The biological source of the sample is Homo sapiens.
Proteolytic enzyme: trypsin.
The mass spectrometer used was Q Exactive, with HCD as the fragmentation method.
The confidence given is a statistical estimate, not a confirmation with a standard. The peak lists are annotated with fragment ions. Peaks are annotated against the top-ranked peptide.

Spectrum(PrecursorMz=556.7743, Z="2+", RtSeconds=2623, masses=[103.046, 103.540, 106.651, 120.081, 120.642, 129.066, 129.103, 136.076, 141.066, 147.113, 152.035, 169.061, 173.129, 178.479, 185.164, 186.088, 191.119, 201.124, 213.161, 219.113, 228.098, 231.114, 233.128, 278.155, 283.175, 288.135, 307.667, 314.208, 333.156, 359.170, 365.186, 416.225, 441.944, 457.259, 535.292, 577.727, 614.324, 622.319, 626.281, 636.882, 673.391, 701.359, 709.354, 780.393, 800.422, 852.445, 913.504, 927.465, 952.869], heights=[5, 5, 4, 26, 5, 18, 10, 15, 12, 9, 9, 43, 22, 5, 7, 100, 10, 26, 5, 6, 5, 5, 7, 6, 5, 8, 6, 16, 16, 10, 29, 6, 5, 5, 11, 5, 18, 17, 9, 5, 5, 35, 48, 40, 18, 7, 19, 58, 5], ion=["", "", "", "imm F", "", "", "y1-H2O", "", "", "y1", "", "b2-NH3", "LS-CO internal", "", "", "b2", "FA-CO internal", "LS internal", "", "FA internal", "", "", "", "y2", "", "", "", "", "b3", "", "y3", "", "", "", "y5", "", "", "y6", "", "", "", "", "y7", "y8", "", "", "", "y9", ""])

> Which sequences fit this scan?
GQFASSGLSMK, probability 99%

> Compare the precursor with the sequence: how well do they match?
Compared with the calculated m/z (556.7739), the error amounts to +0.8 ppm.